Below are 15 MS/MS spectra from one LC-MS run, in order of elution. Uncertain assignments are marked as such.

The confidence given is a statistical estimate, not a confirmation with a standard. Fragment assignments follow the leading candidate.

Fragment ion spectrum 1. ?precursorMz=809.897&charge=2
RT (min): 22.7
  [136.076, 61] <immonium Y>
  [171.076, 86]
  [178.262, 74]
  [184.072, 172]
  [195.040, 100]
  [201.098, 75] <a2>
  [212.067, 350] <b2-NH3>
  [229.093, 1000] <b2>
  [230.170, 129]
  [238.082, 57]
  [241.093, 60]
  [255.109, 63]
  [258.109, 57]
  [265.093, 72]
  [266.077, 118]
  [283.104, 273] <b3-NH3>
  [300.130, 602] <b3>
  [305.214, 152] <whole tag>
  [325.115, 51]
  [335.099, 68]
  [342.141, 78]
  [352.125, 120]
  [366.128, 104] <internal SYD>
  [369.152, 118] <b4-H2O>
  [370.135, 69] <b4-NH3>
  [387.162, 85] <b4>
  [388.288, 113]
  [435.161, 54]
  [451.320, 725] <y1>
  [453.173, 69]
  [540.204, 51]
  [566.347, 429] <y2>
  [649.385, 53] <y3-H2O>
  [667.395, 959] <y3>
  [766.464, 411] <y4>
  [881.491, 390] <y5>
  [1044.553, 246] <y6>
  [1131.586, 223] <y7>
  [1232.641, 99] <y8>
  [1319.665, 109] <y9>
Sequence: NNASTSYDVTDK(tmtpro)
ID confidence: almost certain, 99%
Mods: a TMTpro tag on K12 | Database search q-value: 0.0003 | Protein: Large ribosomal subunit protein uL3-like (Rpl3l, E9PWZ3) | Location: 301-312

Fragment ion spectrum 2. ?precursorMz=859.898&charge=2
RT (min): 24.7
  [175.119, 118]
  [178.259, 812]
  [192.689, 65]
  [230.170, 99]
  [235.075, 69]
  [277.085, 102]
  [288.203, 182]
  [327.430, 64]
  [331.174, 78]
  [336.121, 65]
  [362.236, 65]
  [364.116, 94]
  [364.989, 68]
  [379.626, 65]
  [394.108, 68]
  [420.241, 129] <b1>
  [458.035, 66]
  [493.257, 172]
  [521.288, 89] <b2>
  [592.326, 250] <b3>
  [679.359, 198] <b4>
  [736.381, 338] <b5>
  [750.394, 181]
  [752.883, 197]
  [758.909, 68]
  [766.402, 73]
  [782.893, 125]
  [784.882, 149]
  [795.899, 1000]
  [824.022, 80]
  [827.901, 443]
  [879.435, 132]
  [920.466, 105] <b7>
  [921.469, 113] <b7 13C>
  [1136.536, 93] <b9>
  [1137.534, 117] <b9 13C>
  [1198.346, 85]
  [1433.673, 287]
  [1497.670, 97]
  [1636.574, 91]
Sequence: (tmtpro)-DTASGPSTDSM(ox)ELS as its M+1 isotope
ID confidence: almost certain, 99%
Mods: a TMTpro tag on the N-terminus and oxidation on M11 | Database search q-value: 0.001 | Protein: Cullin-associated NEDD8-dissociated protein 2 (Cand2, Q6ZQ73) | Location: 1222-1235

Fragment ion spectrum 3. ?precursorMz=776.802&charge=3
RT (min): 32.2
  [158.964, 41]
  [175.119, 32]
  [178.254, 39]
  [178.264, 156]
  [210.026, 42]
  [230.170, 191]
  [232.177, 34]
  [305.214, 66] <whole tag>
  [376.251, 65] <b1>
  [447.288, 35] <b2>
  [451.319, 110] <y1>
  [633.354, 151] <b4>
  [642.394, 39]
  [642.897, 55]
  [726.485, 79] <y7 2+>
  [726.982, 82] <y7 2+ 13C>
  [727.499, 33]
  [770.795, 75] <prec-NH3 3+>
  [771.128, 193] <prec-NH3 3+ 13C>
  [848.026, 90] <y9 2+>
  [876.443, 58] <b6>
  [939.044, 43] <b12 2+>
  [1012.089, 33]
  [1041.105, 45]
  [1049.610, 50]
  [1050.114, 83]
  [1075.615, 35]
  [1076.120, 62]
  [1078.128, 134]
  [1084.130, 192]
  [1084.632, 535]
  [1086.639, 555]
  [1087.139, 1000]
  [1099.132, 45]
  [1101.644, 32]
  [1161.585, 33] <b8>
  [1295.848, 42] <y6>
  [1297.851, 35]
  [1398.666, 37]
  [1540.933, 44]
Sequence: (tmtpro)-AAADQDREAVLK(tmtpro)K(tmtpro) as its M+1 isotope
ID confidence: almost certain, 99%
Mods: a TMTpro tag on the N-terminus, a TMTpro tag on K12 and a TMTpro tag on K13 | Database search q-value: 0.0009 | Protein: Atypical kinase COQ8A, mitochondrial (Coq8a, Q60936) | Location: 525-537

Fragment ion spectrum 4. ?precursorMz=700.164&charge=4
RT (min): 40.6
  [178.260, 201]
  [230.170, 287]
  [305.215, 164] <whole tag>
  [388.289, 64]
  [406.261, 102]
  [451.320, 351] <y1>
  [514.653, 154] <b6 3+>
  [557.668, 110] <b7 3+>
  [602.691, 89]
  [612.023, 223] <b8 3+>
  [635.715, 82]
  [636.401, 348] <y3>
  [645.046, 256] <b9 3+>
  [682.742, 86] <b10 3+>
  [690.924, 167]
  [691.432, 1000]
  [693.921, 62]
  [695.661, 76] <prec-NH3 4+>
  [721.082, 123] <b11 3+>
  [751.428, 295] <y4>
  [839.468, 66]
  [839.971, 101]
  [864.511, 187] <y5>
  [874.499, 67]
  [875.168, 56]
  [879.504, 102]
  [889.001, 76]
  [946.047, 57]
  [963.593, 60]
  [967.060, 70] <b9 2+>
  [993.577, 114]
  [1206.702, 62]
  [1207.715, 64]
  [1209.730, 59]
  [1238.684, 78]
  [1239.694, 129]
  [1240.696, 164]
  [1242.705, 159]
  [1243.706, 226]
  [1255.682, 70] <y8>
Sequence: (tmtpro)-AEK(tmtpro)K(tmtpro)GDEYVIN(deam)GQK(tmtpro) as its M+1 isotope
ID confidence: highly likely, 90%
Mods: a TMTpro tag on the N-terminus, a TMTpro tag on K3, a TMTpro tag on K4, deamidation on N11 and a TMTpro tag on K14 | Protein: Medium-chain specific acyl-CoA dehydrogenase, mitochondrial (Acadm, P45952) | Location: 176-189

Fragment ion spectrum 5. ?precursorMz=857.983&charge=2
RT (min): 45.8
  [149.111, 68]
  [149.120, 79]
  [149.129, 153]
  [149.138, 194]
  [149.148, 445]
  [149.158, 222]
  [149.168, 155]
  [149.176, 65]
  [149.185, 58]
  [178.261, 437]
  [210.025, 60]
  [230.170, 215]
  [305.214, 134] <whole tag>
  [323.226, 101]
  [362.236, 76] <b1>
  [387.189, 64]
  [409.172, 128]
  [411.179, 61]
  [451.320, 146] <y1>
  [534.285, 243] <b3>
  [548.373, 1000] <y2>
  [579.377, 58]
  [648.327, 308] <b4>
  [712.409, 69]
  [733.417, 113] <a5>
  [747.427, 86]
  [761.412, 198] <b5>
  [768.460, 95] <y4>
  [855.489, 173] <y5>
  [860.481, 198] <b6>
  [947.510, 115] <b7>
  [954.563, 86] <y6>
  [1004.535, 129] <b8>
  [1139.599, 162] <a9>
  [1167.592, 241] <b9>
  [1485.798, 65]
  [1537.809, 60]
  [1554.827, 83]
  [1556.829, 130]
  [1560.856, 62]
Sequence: (tmtpro)-GGN(deam)NLVSGYPK(tmtpro)
ID confidence: highly likely, 95%
Mods: a TMTpro tag on the N-terminus, deamidation on N3 and a TMTpro tag on K11 | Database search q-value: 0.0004 | Protein: Hemopexin (Hpx, Q91X72) | Location: 331-341

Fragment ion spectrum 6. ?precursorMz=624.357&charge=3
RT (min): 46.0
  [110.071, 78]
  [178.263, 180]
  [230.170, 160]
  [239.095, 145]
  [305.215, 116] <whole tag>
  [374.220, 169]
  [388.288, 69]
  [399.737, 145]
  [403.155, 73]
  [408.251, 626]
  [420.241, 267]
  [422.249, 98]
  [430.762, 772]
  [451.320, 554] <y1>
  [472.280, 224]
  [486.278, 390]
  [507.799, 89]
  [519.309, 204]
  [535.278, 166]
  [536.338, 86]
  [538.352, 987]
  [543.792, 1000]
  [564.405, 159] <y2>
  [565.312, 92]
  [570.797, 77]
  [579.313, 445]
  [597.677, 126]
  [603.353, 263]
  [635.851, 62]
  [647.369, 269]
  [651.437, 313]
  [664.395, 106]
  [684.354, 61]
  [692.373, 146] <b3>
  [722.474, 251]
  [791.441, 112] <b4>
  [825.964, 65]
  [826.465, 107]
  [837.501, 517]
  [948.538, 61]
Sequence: (tmtpro)-NC(cam)LVGENNTLK(tmtpro) as its M+1 isotope
ID confidence: about even, 45%
Competing matches: (tmtpro)-AGSFSRFYSLK(tmtpro) [less likely, 5%]; something else [about even, 50%]

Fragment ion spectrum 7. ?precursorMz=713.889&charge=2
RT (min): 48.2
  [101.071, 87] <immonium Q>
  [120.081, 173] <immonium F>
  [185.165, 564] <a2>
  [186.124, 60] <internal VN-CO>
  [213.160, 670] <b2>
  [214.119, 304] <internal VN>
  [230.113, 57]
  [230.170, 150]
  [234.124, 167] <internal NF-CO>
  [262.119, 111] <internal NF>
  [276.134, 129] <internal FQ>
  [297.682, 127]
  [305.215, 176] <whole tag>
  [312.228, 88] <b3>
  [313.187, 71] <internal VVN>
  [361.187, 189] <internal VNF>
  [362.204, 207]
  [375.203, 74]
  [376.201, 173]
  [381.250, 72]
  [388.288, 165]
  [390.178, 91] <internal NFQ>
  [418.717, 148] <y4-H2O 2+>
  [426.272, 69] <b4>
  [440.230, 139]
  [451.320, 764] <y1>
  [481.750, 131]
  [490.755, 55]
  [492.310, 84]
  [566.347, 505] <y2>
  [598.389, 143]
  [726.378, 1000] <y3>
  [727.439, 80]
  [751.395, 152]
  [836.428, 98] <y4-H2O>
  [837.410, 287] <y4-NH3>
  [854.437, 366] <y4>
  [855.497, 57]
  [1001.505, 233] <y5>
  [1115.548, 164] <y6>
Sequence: LVVNFQC(cam)DK(tmtpro)
ID confidence: almost certain, 99%
Mods: carbamidomethylation on C7 and a TMTpro tag on K9 | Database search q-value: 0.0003 | Protein: Protein-glutamine gamma-glutamyltransferase 2 (Tgm2, P21981) | Location: 663-671

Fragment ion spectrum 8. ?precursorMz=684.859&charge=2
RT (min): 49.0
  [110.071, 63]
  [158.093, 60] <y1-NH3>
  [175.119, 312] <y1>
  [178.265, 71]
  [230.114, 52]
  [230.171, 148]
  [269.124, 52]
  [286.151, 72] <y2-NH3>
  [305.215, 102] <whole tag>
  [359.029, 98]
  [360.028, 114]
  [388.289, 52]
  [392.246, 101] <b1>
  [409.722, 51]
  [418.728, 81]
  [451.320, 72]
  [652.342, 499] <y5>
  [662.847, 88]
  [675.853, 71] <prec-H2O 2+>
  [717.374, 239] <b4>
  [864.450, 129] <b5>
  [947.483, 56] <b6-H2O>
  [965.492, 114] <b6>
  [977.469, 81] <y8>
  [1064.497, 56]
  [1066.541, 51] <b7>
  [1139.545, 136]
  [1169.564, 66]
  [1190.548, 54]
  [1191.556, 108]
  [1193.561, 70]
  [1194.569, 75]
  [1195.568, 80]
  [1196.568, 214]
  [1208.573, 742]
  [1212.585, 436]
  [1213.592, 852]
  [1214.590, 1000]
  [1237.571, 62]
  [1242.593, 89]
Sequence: (tmtpro)-SLN(-nh3)DFTTQR
ID confidence: more likely than not, 70%
Competing matches: something else [less likely, 30%]

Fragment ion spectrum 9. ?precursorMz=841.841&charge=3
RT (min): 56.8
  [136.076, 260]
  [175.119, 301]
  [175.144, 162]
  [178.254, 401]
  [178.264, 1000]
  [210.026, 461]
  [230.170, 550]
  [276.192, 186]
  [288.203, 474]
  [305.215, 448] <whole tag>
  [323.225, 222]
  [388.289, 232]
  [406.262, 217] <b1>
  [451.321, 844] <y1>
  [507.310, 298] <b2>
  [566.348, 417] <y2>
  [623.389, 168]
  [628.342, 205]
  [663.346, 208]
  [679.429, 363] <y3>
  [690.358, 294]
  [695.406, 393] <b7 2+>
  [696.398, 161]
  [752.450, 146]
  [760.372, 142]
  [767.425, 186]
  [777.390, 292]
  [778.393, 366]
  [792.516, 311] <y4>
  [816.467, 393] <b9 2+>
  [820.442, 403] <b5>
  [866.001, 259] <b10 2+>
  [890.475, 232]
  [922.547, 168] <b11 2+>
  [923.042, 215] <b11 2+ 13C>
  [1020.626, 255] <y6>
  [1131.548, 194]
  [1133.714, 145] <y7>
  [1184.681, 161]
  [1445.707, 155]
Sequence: (tmtpro)-TTPTDK(tmtpro)HIEVLIDK(tmtpro) as its M+1 isotope
ID confidence: almost certain, 99%
Mods: a TMTpro tag on the N-terminus, a TMTpro tag on K6 and a TMTpro tag on K14 | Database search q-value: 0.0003 | Protein: Sterol carrier protein 2 (Scp2, P32020) | Location: 137-150

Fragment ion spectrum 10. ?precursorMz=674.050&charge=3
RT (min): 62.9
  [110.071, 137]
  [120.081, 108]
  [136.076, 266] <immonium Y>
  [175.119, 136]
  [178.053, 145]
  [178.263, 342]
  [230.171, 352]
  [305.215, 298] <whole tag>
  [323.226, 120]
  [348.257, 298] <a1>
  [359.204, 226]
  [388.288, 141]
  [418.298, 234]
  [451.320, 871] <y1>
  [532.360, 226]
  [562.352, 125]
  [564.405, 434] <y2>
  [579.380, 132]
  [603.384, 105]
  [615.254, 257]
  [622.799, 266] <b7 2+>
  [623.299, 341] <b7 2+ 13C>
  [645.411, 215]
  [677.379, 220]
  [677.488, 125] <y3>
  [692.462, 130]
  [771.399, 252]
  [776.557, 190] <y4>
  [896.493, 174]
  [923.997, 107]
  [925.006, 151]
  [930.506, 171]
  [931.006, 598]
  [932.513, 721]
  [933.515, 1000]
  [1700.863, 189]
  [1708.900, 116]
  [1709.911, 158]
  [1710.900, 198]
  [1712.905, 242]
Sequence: (tmtpro)-AEW(kyn)YRDDVLLK(tmtpro)
ID confidence: less likely, 35%
Competing matches: something else [more likely than not, 65%]

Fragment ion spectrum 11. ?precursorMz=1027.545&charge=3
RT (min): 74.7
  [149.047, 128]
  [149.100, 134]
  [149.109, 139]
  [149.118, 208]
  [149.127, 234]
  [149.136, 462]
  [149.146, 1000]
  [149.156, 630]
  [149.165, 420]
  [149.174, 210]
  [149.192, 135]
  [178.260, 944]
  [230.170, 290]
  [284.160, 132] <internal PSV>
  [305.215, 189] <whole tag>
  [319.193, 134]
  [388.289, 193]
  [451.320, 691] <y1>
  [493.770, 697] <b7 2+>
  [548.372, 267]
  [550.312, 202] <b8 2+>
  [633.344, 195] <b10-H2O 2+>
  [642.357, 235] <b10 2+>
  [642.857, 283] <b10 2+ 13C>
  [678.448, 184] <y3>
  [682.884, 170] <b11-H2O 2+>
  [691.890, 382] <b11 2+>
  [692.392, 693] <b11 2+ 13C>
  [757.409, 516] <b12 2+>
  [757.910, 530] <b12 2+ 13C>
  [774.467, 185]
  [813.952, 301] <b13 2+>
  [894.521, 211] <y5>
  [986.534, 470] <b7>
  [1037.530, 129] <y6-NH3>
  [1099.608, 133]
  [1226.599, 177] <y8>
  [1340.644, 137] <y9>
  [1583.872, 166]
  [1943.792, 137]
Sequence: (tmtpro)-GRPNAADLPSVMLLNGDC(cam)SENLK(tmtpro) as its M+1 isotope
ID confidence: almost certain, 98%
Mods: a TMTpro tag on the N-terminus, carbamidomethylation on C18 and a TMTpro tag on K23 | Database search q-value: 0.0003 | Protein: Clustered mitochondria protein homolog (Cluh, A0A0R4J140) | Location: 28-50

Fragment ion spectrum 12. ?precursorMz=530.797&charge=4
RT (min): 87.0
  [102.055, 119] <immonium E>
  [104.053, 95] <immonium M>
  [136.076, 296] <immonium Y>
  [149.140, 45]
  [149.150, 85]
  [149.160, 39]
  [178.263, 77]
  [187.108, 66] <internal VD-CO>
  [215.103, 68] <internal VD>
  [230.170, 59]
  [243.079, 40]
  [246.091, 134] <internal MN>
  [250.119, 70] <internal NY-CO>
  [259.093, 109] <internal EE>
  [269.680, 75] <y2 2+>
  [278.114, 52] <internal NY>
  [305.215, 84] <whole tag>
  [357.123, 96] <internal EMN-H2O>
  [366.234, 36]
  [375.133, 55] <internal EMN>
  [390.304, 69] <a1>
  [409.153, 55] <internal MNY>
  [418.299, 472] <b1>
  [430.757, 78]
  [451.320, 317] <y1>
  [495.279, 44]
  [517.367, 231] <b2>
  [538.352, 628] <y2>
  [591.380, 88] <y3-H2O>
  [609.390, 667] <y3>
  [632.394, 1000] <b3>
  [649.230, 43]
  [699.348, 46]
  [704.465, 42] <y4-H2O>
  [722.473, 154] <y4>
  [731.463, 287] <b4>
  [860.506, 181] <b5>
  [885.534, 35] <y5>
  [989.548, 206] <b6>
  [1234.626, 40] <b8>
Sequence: (tmtpro)-LVDVEEMNYLASK(tmtpro) as its M+1 isotope
ID confidence: almost certain, 99%
Mods: a TMTpro tag on the N-terminus and a TMTpro tag on K13 | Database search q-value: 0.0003 | Protein: Long-chain-fatty-acid--CoA ligase 1 (Acsl1, P41216) | Location: 492-504

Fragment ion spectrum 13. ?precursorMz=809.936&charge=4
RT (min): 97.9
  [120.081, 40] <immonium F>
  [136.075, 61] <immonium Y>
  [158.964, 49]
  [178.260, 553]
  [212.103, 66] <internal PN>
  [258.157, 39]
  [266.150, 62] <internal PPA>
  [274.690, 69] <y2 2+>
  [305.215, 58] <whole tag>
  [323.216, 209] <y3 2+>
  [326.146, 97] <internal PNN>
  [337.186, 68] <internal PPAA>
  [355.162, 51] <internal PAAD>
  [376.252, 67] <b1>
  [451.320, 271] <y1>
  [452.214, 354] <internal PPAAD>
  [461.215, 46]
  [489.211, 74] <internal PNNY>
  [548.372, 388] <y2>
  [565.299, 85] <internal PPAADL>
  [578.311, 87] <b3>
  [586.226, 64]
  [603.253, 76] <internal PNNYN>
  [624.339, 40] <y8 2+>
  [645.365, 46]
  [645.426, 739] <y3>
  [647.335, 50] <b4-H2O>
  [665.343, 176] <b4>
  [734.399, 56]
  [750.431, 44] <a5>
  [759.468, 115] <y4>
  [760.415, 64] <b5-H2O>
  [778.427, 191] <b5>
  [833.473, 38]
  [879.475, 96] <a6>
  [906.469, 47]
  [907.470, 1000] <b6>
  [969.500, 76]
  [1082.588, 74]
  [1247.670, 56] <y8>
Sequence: (tmtpro)-ASDSLEPPAADLFTGVLPNNYNPPK(tmtpro) as its M+1 isotope
ID confidence: highly likely, 90%
Mods: a TMTpro tag on the N-terminus and a TMTpro tag on K25 | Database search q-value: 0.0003 | Protein: Lysosomal alpha-mannosidase (Man2b1, O09159) | Location: 241-265

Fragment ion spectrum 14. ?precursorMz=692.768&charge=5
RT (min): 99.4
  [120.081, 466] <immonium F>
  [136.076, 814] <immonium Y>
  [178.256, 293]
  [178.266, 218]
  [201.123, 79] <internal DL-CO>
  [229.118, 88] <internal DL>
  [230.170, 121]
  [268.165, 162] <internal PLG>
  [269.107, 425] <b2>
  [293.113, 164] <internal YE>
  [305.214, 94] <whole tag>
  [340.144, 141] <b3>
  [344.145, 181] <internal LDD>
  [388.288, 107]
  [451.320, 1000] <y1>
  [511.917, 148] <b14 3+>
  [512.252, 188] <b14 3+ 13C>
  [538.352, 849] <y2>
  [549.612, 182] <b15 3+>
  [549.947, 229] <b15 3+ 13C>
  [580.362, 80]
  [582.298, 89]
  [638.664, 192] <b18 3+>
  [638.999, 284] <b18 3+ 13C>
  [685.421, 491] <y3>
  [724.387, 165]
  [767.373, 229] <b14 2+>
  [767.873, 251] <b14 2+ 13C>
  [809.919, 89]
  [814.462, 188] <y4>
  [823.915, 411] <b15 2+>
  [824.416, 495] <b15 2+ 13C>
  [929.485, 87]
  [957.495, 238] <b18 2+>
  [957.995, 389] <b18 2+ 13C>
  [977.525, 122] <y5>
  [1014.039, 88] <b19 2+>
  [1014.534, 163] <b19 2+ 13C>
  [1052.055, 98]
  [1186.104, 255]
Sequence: MHAAYIRPGGVHQDLPLGLLDDIYEFSK(tmtpro)
ID confidence: highly likely, 90%
Mods: a TMTpro tag on K28 | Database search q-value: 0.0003 | Protein: NADH dehydrogenase [ubiquinone] iron-sulfur protein 2, mitochondrial (Ndufs2, Q91WD5) | Location: 222-249

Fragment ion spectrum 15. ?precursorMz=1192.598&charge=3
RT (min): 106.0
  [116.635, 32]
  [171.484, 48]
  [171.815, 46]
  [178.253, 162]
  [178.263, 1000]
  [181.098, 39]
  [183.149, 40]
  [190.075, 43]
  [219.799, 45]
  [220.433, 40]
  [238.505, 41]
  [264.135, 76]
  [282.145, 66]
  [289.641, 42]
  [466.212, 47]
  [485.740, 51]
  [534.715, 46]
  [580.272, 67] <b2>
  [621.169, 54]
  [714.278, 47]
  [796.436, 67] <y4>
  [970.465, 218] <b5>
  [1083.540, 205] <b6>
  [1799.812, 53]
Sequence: (tmtpro)-C(cam)DYINIPTTVFTPLEYGC(cam)C(cam)GLSEEK(tmtpro) as its M+1 isotope
ID confidence: about even, 60%
Competing matches: something else [about even, 40%]

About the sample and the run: The material is from Mus musculus. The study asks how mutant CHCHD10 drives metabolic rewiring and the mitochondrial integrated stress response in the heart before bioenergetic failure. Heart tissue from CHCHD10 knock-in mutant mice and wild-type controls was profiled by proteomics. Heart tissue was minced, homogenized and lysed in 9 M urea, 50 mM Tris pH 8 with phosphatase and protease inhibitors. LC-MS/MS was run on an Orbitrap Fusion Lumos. Experimental condition: material: heart. Protease used: trypsin. Setup: Orbitrap Fusion Lumos, HCD.